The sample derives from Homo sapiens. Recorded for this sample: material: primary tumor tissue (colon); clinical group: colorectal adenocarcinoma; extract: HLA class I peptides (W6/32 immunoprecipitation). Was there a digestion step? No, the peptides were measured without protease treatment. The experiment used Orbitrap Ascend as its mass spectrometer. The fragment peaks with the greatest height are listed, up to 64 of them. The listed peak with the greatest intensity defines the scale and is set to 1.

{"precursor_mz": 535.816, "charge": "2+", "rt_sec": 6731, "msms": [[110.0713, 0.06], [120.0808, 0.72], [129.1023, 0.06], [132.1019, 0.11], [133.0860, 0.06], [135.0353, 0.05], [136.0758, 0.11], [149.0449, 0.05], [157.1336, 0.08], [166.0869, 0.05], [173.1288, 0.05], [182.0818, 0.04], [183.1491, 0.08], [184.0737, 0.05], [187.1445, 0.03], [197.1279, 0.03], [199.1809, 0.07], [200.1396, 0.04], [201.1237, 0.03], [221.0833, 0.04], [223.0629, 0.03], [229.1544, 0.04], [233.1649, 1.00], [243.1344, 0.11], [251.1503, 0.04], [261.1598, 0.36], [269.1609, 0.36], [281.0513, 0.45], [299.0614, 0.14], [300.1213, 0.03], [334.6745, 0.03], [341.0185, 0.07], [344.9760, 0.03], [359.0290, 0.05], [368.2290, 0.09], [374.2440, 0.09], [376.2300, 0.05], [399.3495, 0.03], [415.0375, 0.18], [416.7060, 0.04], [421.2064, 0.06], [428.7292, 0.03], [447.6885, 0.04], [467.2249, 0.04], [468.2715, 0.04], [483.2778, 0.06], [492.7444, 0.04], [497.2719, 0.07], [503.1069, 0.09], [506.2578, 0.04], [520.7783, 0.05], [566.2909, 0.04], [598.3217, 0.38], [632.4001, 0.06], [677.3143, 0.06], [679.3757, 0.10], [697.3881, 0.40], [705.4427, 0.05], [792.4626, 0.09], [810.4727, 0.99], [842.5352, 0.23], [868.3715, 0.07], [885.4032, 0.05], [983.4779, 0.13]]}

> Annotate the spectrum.
132.1019: y1 +L
269.1609: y2 +H
368.2290: y3 +V
497.2719: y4 +E
598.3217: y5 +T
697.3881: y6 +V
810.4727: y7 +L
261.1598: b2 +FL
374.2440: b3 +L
251.1503: y2-H2O
679.3757: y6-H2O
792.4626: y7-H2O
233.1649: a2
173.1288: VT-CO internal
201.1237: VT internal
467.2249: TEVH internal
110.0713: immonium H
120.0808: immonium F

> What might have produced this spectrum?
FLLVTEVHL (0.99)

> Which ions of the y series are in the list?
y1, y2, y3, y4, y5, y6 and y7.

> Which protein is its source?
Nucleotide-binding oligomerization domain-containing protein 1 (NOD1, Q9Y239), residues 425 to 433.